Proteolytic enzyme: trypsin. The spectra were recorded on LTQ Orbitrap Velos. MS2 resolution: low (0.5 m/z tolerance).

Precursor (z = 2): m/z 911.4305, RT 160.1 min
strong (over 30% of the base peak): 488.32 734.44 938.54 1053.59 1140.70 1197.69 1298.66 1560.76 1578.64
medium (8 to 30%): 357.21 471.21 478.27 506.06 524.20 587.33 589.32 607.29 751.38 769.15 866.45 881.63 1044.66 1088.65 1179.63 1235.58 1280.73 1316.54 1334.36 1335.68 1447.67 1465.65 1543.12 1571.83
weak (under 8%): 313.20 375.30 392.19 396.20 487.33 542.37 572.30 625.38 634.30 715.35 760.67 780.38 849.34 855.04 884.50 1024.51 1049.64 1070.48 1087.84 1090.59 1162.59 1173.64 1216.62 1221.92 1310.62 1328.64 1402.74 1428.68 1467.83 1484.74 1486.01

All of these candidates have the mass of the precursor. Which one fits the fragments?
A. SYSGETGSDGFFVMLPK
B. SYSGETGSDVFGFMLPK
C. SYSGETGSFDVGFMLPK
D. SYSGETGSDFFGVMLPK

A, sequence SYSGETGSDGFFVMLPK.

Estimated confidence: high, 99%
Identified fragments: [(357.21, "y3"), (471.21, "y4-NH3"), (488.32, "y4"), (506.06, "b5-H2O"), (524.20, "b5"), (587.33, "y5"), (607.29, "b6-H2O"), (625.38, "b6"), (734.44, "y6"), (751.38, "b8-H2O"), (769.15, "b8"), (866.45, "b9-H2O"), (881.63, "y7"), (884.50, "b9"), (938.54, "y8"), (1053.59, "y9"), (1070.48, "b11-H2O"), (1088.65, "b11"), (1140.70, "y10"), (1179.63, "y11-H2O"), (1197.69, "y11"), (1235.58, "b12"), (1280.73, "y12-H2O"), (1298.66, "y12"), (1316.54, "b13-H2O"), (1334.36, "b13"), (1447.67, "b14-H2O"), (1465.65, "b14"), (1467.83, "y14-NH3"), (1484.74, "y14"), (1560.76, "b15-H2O"), (1571.83, "y15"), (1578.64, "b15")]